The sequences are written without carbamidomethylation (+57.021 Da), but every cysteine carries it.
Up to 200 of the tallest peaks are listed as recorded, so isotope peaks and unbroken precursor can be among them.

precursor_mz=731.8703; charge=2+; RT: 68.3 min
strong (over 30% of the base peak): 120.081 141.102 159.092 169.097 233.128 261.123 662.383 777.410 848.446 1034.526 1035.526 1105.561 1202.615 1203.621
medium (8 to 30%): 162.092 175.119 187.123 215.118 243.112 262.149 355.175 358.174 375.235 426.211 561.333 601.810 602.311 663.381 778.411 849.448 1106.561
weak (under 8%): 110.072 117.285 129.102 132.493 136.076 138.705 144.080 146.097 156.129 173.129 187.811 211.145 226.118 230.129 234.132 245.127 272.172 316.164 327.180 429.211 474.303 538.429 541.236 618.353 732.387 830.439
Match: (ac)-AFPAWADTSVLSR [moderate]
Explained peaks:
immonium F	120.08
int(PA-CO)	141.10
immonium W	159.09
int(PA)	169.10
y1	175.12
a2	233.13
a2+i	234.13
b2-H2O	243.11
y2-NH3	245.13
b2	261.12
y2	262.15
int(FPA)	316.16
int(PAW)	355.18
b3	358.17
y3	375.24
int(PAWA)	426.21
b4	429.21
y4	474.30
int(PAWAD)	541.24
y5	561.33
y11(2+)	601.81
y11(2+)+i	602.31
y6	662.38
y6+i	663.38
y7	777.41
y7+i	778.41
y8-H2O	830.44
y8	848.45
y8+i	849.45
y9	1034.53
y9+i	1035.53
y10	1105.56
y10+i	1106.56
y11	1202.62
y11+i	1203.62

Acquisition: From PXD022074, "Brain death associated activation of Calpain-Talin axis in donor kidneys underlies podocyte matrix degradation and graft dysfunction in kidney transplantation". The sample was prepared from Homo sapiens. Recorded for this sample: run type: fraction series; material: kidney cortex biopsy, pooled; fraction: gel slice 13. Digestion enzyme: trypsin. Instrument: Q Exactive HF.